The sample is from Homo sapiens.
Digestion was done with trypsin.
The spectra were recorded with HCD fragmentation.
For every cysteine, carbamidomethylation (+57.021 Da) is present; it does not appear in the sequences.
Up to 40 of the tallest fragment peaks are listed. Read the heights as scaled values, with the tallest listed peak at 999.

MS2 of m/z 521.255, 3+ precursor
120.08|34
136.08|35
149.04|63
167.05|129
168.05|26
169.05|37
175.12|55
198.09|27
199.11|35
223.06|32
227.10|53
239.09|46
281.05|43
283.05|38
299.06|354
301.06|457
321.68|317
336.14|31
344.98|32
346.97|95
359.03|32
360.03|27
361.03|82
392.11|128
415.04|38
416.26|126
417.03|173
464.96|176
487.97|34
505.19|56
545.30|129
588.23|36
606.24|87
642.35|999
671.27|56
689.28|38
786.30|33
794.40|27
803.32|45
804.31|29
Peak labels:
y1 +R	175.12
y3 +IQ	416.26
y4 +E	545.30
y5 +P	642.35
y5²⁺	321.68
b3 +DEM[Oxidation]	392.11
b4 +L	505.19
b5 +T	606.24
b5-H2O	588.23
b6-H2O	689.28
b7-H2O	803.32
b7-NH3	804.31
internal PE-CO	199.11
internal PE	227.10
Top hit: DEM[Oxidation]LTTNVPEIQR
Match confidence: secure
Competing matches: -
Modifications: oxidation on M3; Chemical formula: C64H108N18O25S; Calculated monoisotopic mass: 1560.7454 Da; Share of listed intensity explained: 50%; Cleavages seen: 7 of 12; Measured neutral mass: 1560.743 Da; Residues whose order the peaks leave open: D1-M3, T6-V8, I11-Q12